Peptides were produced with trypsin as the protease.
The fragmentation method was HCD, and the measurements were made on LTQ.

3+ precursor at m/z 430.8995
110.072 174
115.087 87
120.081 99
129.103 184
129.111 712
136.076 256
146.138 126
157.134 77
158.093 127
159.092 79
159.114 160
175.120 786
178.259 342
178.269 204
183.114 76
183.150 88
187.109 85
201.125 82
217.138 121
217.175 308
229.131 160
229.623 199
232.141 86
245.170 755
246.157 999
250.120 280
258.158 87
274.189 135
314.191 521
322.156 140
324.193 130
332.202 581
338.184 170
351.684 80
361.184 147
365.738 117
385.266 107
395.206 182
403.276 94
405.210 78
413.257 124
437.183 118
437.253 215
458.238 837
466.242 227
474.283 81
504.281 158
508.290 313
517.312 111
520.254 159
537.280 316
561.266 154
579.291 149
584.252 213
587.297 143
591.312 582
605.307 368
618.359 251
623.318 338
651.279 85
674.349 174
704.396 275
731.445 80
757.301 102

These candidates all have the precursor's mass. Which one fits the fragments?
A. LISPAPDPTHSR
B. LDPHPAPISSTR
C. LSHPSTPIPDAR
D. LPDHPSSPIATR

(C)
b and y ions matched: 1 for A, 1 for B, 8 for C and 1 for D.

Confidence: 0.99
Peak annotations: 175.120 is y1 +R; 246.157 is y2 +A; 361.184 is y3 +D; 458.238 is y4 +P; 229.623 is y4^2; 201.125 is b2 +LS; 338.184 is b3 +H; 623.318 is b6 +PST; 158.093 is y1-NH3; 229.131 is y2-NH3; 537.280 is y10-NH3^2; 183.114 is b2-H2O; 605.307 is b6-H2O; 351.684 is b7-H2O^2; 110.072 is imm(H)